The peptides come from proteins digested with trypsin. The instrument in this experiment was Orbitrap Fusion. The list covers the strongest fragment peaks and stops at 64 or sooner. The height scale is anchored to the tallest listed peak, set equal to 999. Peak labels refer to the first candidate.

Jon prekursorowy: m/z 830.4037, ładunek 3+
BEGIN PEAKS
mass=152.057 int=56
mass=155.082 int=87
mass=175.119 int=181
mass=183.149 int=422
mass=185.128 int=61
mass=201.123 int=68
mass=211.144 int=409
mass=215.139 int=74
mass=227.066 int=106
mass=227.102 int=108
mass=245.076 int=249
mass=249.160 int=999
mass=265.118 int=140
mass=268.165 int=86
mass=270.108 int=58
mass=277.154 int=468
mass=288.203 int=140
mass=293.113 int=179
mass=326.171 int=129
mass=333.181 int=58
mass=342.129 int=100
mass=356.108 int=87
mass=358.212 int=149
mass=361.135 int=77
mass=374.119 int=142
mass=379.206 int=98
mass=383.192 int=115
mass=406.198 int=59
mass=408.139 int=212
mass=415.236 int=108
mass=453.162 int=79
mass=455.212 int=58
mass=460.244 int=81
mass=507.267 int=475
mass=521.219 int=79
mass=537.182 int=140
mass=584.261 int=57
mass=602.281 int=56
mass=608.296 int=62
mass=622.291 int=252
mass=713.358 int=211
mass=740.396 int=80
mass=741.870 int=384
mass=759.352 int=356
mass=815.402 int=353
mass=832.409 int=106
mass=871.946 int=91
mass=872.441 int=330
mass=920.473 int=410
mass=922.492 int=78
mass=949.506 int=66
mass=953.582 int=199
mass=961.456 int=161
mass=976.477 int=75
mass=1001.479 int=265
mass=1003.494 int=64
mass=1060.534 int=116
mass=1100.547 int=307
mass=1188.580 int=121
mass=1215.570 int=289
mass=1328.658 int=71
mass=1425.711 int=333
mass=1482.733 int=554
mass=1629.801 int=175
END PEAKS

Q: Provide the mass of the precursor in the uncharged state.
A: The expression (m/z − 1.00728) × 3 evaluates to 2488.189 Da.

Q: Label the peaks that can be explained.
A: 175.12 -> y1 +R, 379.21 -> y3 +GF, 507.27 -> y4 +Q, 622.29 -> y5 +D, 759.35 -> y6 +H, 872.44 -> y7 +L, 1001.48 -> y8 +E, 1100.55 -> y9 +V, 1215.57 -> y10 +D, 608.30 -> y10²⁺, 1328.66 -> y11 +L, 1425.71 -> y12 +P, 713.36 -> y12²⁺, 1482.73 -> y13 +G, 741.87 -> y13²⁺, 1629.80 -> y14 +F, 815.40 -> y14²⁺, 871.95 -> y15²⁺ +L, 920.47 -> y16²⁺ +P, 277.15 -> b2 +IY, 406.20 -> b3 +E, 521.22 -> b4 +D, 976.48 -> y17-NH3²⁺, 249.16 -> a2, 155.08 -> GP internal, 183.15 -> PL-CO internal, 211.14 -> PL internal, 227.07 -> ED-H2O internal, 227.10 -> EP internal, 245.08 -> ED internal, 265.12 -> YE-CO internal, 268.17 -> GPL internal, 293.11 -> YE internal, 326.17 -> PLD internal, 342.13 -> DEP internal, 356.11 -> EDE-H2O internal, 358.21 -> PLF internal, 374.12 -> EDE internal, 383.19 -> GPLD internal, 408.14 -> YED internal, 415.24 -> PLFG internal, 455.21 -> DEPL internal, 537.18 -> YEDE internal

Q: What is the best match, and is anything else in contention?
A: IYEDEPLFGPLDVELHDQGFR (confidence 0.99)

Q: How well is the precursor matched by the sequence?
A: Against the calculated m/z of 830.4043, the error is -0.7 ppm.

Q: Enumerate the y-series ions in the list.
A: y1, y3, y4, y5, y6, y7, y8, y9, y10, y11, y12, y13, y14, y15 and y16.

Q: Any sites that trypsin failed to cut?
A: Zero.